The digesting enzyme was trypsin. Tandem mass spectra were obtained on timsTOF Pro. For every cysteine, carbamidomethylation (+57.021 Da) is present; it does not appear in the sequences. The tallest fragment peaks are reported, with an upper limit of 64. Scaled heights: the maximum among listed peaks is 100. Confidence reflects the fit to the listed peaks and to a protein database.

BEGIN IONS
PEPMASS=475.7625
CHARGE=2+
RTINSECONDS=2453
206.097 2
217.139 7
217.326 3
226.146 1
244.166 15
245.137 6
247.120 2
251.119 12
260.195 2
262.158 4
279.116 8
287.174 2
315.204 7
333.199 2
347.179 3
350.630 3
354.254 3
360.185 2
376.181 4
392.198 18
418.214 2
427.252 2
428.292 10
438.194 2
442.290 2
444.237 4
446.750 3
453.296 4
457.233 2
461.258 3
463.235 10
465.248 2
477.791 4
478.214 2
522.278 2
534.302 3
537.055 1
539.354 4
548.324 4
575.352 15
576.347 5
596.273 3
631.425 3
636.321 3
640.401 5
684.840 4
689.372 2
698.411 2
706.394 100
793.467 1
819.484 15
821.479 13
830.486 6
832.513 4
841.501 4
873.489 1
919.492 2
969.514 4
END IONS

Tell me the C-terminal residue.
Lysine, K.

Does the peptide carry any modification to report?
No reportable modification.

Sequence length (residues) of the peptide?
It has 8 residues.

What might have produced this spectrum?
MIMFIAPK 0.99

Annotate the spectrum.
217.14 a2
244.17 y2
279.12 internal MF
315.20 y3
392.20 internal IMF
428.29 y4
463.24 internal MFIA
575.35 y5
636.32 b5
689.37 y6-NH3
706.39 y6
819.48 y7

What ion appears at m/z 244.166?
That's y2 at m/z 244.166, in other words the last 2 residues (PK), charge 1+.

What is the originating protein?
Translation initiation factor IF-3 (SAMN05444388_1033, A0A1M5KAY2), residues 102 to 109; it is shared, with other genes numbering 1.

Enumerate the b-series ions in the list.
b5.